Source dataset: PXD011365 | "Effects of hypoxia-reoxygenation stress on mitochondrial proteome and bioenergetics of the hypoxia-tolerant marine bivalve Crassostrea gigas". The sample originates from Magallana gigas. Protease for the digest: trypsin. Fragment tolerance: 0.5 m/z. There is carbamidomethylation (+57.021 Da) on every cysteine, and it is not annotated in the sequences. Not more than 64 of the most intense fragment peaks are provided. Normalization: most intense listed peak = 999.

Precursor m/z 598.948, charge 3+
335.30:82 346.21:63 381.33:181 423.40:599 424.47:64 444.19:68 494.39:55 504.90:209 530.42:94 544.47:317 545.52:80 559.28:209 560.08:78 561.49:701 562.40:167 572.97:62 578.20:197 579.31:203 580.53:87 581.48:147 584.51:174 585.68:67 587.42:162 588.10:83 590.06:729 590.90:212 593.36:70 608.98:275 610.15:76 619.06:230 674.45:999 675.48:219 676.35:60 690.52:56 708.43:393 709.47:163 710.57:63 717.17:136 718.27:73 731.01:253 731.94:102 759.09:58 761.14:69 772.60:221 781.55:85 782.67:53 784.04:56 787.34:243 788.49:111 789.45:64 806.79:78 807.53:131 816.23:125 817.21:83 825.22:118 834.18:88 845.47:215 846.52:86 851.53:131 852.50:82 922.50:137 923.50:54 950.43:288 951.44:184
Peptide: TREGN(deam)DLYHEMITSK
Match confidence: 98%
Alternative assignments: none found
Matched intensity: 55%; Bond coverage: 11 of 14; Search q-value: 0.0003; Residues the ladder does not order: T1-G4
Ions assigned:
674.45	b11++
561.49	y9++
423.40	y7++
708.43	y6
544.47	b9++
950.43	b8
608.98	b10++
731.01	b12++
787.34	b7
619.06	y10++
845.47	y7
559.28	b5
504.90	y8++
579.31	y5
951.44	b8 isotope
709.47	y6 isotope
825.22	b14++
788.49	b7 isotope
846.52	y7 isotope
781.55	b13++
335.30	y3
560.08	b5 isotope
444.19	b4